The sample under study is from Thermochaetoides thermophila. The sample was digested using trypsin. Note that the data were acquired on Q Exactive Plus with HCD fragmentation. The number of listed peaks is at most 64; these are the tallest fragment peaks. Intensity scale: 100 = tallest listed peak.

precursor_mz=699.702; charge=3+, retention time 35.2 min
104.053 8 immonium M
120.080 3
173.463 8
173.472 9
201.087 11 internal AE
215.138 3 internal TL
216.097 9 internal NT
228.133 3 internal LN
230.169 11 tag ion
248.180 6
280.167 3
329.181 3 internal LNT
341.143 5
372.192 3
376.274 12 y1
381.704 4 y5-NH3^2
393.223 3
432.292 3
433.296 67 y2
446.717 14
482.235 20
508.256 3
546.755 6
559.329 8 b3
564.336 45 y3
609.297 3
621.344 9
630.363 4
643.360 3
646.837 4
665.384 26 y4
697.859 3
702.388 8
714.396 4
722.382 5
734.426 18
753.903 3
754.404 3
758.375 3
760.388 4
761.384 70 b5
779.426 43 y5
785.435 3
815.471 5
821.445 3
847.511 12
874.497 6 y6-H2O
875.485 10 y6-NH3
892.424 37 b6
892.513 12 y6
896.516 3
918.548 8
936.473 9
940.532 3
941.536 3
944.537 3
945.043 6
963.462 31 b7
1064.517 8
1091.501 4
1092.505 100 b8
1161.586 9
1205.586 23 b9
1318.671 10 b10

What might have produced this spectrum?
(+229.16)-DTLSDMAELLNTMGK(+229.16) [very strong, 99%]

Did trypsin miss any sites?
None.

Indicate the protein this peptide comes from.
Uncharacterized protein (CTHT_0027170, G0S6X1, Chaetomium thermophilum), residues 334 to 348.

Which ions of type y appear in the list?
y1, y2, y3, y4, y5 and y6.